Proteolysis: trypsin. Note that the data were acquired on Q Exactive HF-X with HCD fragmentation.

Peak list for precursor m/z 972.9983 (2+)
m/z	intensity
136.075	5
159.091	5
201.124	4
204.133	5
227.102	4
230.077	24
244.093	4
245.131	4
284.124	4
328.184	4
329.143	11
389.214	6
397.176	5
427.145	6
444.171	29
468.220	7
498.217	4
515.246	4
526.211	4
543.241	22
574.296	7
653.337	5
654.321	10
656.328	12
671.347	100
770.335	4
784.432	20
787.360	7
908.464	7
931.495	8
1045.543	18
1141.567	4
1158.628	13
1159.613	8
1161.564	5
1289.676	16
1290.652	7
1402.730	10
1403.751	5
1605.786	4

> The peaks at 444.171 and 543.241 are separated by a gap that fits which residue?
They sit 99.070 apart, and that matches valine (V) (residue mass 99.068).

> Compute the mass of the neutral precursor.
Taking the proton mass 1.00728 off the m/z and then multiplying by 2 gives 1943.982 Da.

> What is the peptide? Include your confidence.
#1 DNVDVIMLNFLPGQNAGK (99%)

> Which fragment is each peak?
204.133 (y2+), 230.077 (b2+), 245.131 (internal IM), 328.184 (internal DVI), 329.143 (b3+), 389.214 (y4+), 427.145 (b4-NH3+), 444.171 (b4+), 468.220 (internal PGQNA), 515.246 (a5+), 526.211 (b5-NH3+), 543.241 (b5+), 574.296 (y6+), 654.321 (y7-NH3+), 656.328 (b6+), 671.347 (y7+), 770.335 (b7-NH3+), 784.432 (y8+), 787.360 (b7+), 931.495 (y9+), 1045.543 (y10+), 1158.628 (y11+), 1161.564 (b10+), 1289.676 (y12+), 1402.730 (y13+)